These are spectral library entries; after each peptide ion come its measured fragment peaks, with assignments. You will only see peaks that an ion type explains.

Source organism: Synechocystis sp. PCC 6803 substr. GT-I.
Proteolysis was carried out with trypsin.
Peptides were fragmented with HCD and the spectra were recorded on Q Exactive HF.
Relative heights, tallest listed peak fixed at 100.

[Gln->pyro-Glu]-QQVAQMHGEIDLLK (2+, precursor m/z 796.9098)
129.102,38.1 (y1-H2O)
130.086,43.1 (y1-NH3)
147.113,82.8 (y1)
240.098,46.4 (b2)
260.197,49.5 (y2)
299.171,17.3 (internal-QVA)
311.171,30.9 (a3)
339.166,100.0 (b3)
373.281,35.5 (y3)
410.203,78.1 (b4)
427.229,13.3 (internal-QVAQ)
488.307,17.7 (y4)
538.263,32.9 (b5)
601.393,12.8 (y5)
627.829,37.5 (y11^2+)
669.302,12.4 (b6)
677.365,10.5 (y12^2+)
787.456,60.1 (y7)
806.362,25.0 (b7)
863.385,10.5 (b8)
924.515,61.3 (y8)
992.426,30.7 (b9)
1055.556,42.5 (y9)
1105.512,19.9 (b10)
1166.590,13.8 (y10-NH3)
1183.616,15.0 (y10)
1220.536,94.5 (b11)
1254.656,16.7 (y11)
1333.621,58.0 (b12)
1446.708,25.0 (b13)
ID confidence: very strong

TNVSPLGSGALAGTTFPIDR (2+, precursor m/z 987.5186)
175.119,24.8 (y1)
183.149,16.7 (internal-PL-CO)
187.108,10.5 (internal-VS)
211.144,10.9 (internal-PL)
216.098,96.8 (b2)
268.165,9.1 (internal-PLG)
315.166,40.5 (b3)
355.198,10.3 (internal-SPLG)
384.188,12.8 (b4-H2O)
385.171,13.3 (b4-NH3)
402.198,28.5 (b4)
483.256,14.1 (y4-NH3)
499.254,6.7 (b5)
500.283,58.3 (y4)
612.336,6.4 (b6)
647.351,14.8 (y5)
748.400,15.6 (y6)
777.916,10.4 (y16-H2O^2+)
786.923,56.1 (y16^2+)
830.438,11.4 (y17^2+)
830.940,13.3 (y17^2+ isotope)
849.449,11.9 (y7)
884.447,6.7 (b10)
906.468,66.8 (y8)
977.505,63.1 (y9)
1090.589,41.1 (y10)
1161.628,18.2 (y11)
1218.650,46.4 (y12)
1305.681,34.4 (y13)
1362.701,71.7 (y14)
1475.784,16.1 (y15)
1572.839,100.0 (y16)
1659.869,31.1 (y17)
ID confidence: very strong

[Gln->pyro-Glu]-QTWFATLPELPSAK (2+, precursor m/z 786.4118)
120.081,33.7 (imm. F)
159.092,24.2 (imm. W)
173.092,2.9 (internal-AT)
218.150,2.8 (y2)
227.103,4.3 (internal-PE)
302.150,14.7 (internal-FAT-H2O)
320.161,4.6 (internal-FAT)
340.187,7.9 (internal-LPE)
371.172,7.1 (a3)
381.156,21.9 (b3-H2O)
384.224,5.2 (y4-H2O)
399.166,41.3 (b3)
402.235,59.3 (y4)
515.319,13.8 (y5)
518.240,17.2 (a4)
546.235,37.8 (b4)
595.307,2.9 (internal-PELPSA)
617.272,10.5 (b5)
700.309,25.8 (b6-H2O)
718.320,6.2 (b6)
723.403,3.0 (y7-H2O)
741.414,100.0 (y7)
813.393,3.1 (b7-H2O)
854.499,19.4 (y8)
955.546,30.4 (y9)
1008.574,4.0 (y10-H2O)
1026.584,20.3 (y10)
1173.654,3.2 (y11)
ID confidence: very strong